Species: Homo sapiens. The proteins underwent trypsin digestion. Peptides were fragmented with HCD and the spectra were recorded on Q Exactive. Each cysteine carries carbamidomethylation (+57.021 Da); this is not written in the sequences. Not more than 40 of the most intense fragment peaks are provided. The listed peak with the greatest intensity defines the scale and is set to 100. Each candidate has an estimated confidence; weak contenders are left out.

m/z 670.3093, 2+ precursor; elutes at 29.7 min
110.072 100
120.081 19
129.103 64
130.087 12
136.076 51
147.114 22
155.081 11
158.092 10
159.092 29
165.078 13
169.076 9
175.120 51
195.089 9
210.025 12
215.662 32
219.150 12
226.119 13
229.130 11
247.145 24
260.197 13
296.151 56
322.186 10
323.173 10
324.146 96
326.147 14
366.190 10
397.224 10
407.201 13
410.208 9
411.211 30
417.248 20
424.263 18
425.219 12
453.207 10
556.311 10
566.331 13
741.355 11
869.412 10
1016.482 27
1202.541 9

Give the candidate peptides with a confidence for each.
HWFQAGYSTSR
Est. probability: 99%
Other candidates: -

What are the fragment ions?
Imm-H = 110.072 | Imm-F = 120.081 | Imm-Y = 136.076 | y1-NH3 = 158.092 | Imm-W = 159.092 | y1 = 175.120 | a2 = 296.151 | b2 = 324.146 | b3-H2O = 453.207 | y7 = 741.355 | y8 = 869.412 | y9 = 1016.482

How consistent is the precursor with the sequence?
The m/z calculates to 670.3125, so the error is -4.8 ppm.

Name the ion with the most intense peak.
The identity of the m/z 110.072 peak is Imm-H: the immonium ion of histidine.